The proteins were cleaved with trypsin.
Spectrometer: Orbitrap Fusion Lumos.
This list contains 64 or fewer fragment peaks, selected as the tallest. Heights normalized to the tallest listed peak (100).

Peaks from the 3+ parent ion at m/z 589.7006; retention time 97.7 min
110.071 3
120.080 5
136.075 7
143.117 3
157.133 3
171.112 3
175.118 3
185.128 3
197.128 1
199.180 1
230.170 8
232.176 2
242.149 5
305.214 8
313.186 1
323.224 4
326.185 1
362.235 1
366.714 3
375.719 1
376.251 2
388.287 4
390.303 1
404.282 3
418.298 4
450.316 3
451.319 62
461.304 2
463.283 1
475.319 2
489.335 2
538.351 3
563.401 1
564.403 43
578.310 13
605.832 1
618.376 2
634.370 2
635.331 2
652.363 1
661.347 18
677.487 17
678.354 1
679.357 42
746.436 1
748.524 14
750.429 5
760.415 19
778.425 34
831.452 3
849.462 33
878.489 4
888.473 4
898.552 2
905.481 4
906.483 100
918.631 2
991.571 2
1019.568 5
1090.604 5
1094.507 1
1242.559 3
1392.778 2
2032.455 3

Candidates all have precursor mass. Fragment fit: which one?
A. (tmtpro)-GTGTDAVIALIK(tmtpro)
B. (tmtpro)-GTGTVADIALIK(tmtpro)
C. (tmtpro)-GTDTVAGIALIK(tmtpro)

C ((tmtpro)-GTDTVAGIALIK(tmtpro)).

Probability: 99%
Fragment ions:
y1 451.319
y2 564.403
y3 677.487
y4 748.524
y6 918.631
b1 362.235
b2 463.283
b3 578.310
b4 679.357
b5 778.425
b6 849.462
b7 906.483
b8 1019.568
b9 1090.604
b4-H2O 661.347
b5-H2O 760.415
b6-H2O 831.452
b7-H2O 888.473
a5 750.429
a7 878.489
a8 991.571
int(VA-CO) 143.117
int(IA-CO) 157.133
int(VA) 171.112
int(IA) 185.128
int(AGI) 242.149
int(AGIA) 313.186
intact tag 305.214